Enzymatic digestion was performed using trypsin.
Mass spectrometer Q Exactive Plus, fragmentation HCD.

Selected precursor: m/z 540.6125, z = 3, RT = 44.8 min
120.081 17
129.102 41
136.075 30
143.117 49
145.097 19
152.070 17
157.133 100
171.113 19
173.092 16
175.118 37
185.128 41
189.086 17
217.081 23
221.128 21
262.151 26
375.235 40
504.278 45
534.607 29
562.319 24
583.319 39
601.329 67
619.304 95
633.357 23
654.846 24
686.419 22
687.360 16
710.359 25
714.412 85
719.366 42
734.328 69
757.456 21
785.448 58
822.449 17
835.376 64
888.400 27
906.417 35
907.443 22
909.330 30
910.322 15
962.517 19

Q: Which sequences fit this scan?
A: LRETTLATDDEISR [99%]

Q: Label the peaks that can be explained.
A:
145.097 → int(AT-CO)
157.133 → int(LA-CO)
173.092 → int(AT)
175.118 → y1
185.128 → int(LA)
189.086 → int(TD-CO)
217.081 → int(TD)
262.151 → y2
375.235 → y3
504.278 → y4
534.607 → precursor-H2O^3
583.319 → b5-H2O
601.329 → b5
619.304 → y5
686.419 → a6
714.412 → b6
734.328 → y6
757.456 → a7
785.448 → b7
835.376 → y7
888.400 → y8-H2O
906.417 → y8